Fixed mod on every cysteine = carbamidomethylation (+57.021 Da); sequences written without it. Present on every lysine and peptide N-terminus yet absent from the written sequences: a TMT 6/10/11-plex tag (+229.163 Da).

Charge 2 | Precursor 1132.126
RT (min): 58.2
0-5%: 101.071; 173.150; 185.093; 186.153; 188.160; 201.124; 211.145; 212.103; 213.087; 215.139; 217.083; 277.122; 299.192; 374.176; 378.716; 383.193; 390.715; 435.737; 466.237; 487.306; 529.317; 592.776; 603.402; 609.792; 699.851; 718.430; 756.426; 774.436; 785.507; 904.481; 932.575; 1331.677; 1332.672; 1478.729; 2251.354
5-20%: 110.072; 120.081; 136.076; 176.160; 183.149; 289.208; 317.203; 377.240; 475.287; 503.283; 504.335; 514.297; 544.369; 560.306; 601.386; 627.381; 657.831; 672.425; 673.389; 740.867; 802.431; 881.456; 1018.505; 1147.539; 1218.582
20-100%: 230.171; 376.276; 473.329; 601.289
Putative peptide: SWGLETDEALFLAGAPK (very high)
Chemical formula: C99[13C]8H165N21[15N]2O30; Explained intensity: 63%; Cleavages seen: 15 of 16; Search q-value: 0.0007; Protein: Cytosolic 5'-nucleotidase 1A (Nt5c1a, A3KFX0); Precursor neutral mass: 2262.237 Da; Residues whose order the peaks leave open: T6-D7
Peak labels:
* 120.08 = imm(F)
* 217.08 = int(TD)
* 230.17 = whole tag
* 289.21 = a1
* 317.20 = b1
* 376.28 = y1
* 473.33 = y2
* 475.29 = a2
* 503.28 = b2
* 544.37 = y3
* 560.31 = b3
* 601.39 = y4
* 672.43 = y5
* 673.39 = b4
* 774.44 = a5
* 785.51 = y6
* 802.43 = b5
* 932.58 = y7
* 1018.51 = b7
* 1147.54 = b8
* 1218.58 = b9
* 1331.68 = b10
* 1332.67 = b10 M+1
* 1478.73 = b11

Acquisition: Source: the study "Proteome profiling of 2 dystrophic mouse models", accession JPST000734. Biological source: Mus musculus. Sample details: strain: C57BL/6 background; material: tibialis anterior muscle; health: mixed: healthy and Duchenne muscular dystrophy models; time: 80 weeks of age; multiplexed genotypes: wild type, mdx, mdx52 (3 mice each); fraction: IEF fraction 27. Enzymatic digestion was performed using trypsin. How were the spectra acquired? On Q Exactive, using HCD.